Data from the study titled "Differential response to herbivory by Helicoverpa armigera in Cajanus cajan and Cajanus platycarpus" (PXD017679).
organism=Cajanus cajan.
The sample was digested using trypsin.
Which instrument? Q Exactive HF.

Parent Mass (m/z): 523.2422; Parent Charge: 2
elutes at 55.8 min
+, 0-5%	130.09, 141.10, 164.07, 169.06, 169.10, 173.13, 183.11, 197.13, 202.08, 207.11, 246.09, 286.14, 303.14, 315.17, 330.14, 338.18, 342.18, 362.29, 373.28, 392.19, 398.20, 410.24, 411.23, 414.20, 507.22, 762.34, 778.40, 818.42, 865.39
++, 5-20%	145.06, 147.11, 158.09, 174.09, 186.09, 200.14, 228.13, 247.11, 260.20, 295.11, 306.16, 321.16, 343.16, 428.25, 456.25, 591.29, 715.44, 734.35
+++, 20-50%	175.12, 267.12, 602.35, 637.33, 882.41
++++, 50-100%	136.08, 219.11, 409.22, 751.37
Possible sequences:
1) YMNLDAYR [0.99]
Calculated mass: 1044.4699 Da | Precursor error: -0.0 ppm | Explained intensity: 59% | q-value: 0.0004 | Order taken from the database: L4-D5
Ions assigned:
175.12 y1
338.18 y2
409.22 y3
637.33 y5
751.37 y6
882.41 y7
295.11 b2
158.09 y1-NH3
321.16 y2-NH3
392.19 y3-NH3
507.22 y4-NH3
734.35 y6-NH3
865.39 y7-NH3
267.12 a2
200.14 NL-CO internal
228.13 NL internal
246.09 MN internal
343.16 NLD internal
414.20 NLDA internal
136.08 Y immonium
Probable co-eluting peptide: SGGQLGGDLLK, 2+, precursor 522.79. Ions: b2 145.06, y1 147.11, b3 202.08, y2 260.20, b4 330.14, y3 373.28, y6 602.35, y7 715.44